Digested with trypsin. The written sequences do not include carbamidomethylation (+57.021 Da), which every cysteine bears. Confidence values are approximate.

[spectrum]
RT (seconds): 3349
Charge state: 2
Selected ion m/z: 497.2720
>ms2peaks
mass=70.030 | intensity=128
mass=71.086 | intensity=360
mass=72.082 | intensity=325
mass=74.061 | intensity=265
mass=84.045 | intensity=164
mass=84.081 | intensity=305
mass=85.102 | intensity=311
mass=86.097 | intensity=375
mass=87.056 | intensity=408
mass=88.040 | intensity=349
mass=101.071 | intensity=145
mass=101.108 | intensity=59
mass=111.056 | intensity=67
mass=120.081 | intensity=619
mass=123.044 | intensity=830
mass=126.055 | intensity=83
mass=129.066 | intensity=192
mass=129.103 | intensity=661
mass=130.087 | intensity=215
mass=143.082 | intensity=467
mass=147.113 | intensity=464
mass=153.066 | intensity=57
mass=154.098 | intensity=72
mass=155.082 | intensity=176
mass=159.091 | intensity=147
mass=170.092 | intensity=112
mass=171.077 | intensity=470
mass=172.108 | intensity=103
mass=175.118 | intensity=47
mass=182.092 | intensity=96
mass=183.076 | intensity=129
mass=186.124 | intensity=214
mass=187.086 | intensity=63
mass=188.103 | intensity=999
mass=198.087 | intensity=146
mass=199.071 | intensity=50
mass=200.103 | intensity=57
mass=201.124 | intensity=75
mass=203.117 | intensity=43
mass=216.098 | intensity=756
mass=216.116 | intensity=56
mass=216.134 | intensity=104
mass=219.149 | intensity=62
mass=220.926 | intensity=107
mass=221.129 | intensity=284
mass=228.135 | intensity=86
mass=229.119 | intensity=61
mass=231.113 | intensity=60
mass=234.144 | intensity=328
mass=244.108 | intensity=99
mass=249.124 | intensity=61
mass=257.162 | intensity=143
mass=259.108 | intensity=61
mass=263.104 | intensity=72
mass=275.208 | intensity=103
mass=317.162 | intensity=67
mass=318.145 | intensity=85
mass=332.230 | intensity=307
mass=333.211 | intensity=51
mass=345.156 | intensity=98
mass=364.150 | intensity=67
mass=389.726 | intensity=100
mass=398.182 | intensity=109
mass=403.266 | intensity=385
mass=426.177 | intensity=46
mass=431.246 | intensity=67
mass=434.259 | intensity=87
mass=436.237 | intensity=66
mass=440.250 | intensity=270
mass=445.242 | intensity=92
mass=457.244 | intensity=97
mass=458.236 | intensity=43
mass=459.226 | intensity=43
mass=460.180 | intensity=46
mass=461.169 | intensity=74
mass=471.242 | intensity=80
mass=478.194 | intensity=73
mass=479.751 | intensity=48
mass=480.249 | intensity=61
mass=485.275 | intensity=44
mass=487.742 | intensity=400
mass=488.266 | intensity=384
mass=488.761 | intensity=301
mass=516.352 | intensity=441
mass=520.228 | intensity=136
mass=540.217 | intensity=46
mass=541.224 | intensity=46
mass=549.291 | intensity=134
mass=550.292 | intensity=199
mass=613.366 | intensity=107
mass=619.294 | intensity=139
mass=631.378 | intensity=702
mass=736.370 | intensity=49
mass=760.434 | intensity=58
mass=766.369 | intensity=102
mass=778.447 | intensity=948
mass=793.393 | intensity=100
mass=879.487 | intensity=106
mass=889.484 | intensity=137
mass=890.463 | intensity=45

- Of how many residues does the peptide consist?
  It contains 9 residues.

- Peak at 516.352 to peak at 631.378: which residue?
  Gap of 115.026 observed, consistent with residue mass 115.027 for aspartate (D).

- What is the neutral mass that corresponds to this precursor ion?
  992.529 Da. Working: subtract the proton mass 1.00728 from the m/z, then multiply by 2.

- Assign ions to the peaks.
  74.061 = immonium T | 84.081 = immonium K-NH3 | 86.097 = immonium L/I | 87.056 = a1 | 88.040 = immonium D | 101.071 = internal-AG-CO | 101.108 = immonium K | 120.081 = immonium F | 129.066 = internal-AG | 129.103 = y1-H2O | 130.087 = y1-NH3 | 147.113 = y1 | 186.124 = internal-GK | 188.103 = a2 | 198.087 = b2-H2O | 199.071 = b2-NH3 | 201.124 = internal-DI-CO | 216.098 = b2 | 221.129 = internal-TF-CO | 229.119 = internal-DI | 231.113 = internal-TF-H2O | 249.124 = internal-TF | 257.162 = internal-AGK | 263.104 = internal-FD | 275.208 = y2 | 332.230 = y3 | 345.156 = b3-H2O | 364.150 = internal-TFD | 389.726 = y7 2+ | 403.266 = y4 | 431.246 = y8-H2O 2+ | 440.250 = y8 2+ | 460.180 = b4-H2O | 461.169 = b4-NH3 | 478.194 = b4 | 488.266 = precursor-H2O 2+ | 488.761 = precursor-NH3 2+ | 516.352 = y5 | 613.366 = y6-H2O | 631.378 = y6 | 760.434 = y7-H2O | 778.447 = y7 | 879.487 = y8

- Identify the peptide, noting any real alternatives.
  NTFDIAGKK
P(correct): 0.99

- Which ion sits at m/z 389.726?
  m/z 389.726, ion y7 2+, the last 7 residues (FDIAGKK), charge 2+.